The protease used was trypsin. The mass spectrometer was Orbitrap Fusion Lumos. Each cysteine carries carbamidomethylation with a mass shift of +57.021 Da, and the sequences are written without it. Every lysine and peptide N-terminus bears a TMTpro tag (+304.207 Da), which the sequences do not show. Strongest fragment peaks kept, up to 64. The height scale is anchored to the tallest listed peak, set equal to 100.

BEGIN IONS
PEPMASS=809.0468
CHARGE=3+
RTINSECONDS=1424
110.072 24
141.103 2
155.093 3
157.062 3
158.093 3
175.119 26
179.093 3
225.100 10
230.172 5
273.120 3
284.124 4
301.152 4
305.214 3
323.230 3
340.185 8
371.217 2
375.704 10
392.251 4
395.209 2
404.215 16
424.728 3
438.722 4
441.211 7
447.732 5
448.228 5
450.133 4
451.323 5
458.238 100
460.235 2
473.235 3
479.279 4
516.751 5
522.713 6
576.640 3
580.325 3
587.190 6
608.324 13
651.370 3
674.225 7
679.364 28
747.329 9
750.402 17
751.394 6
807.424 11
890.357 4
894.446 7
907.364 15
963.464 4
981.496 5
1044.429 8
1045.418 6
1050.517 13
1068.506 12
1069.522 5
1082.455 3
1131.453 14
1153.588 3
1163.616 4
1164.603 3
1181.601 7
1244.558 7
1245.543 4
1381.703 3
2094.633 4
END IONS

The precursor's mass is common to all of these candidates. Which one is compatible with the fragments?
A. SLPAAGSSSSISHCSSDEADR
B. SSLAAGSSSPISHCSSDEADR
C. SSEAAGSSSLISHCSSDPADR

C; SSEAAGSSSLISHCSSDPADR.

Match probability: 99%
Fragment matches:
imm H	110.072
y1-NH3	158.093
y1	175.119
internal SH	225.100
y2-NH3	273.120
internal DPA	284.124
tag ion	305.214
b1	392.251
y4-NH3	441.211
internal CSSD	450.133
y4	458.238
b2	479.279
y9^2	522.713
a3	580.325
b3	608.324
a4	651.370
b4	679.364
y7	747.329
b5	750.402
b6	807.424
b7	894.446
y8	907.364
b8-H2O	963.464
b8	981.496
y9	1044.429
b9-H2O	1050.517
b9	1068.506
y10	1131.453
b10	1181.601
b12	1381.703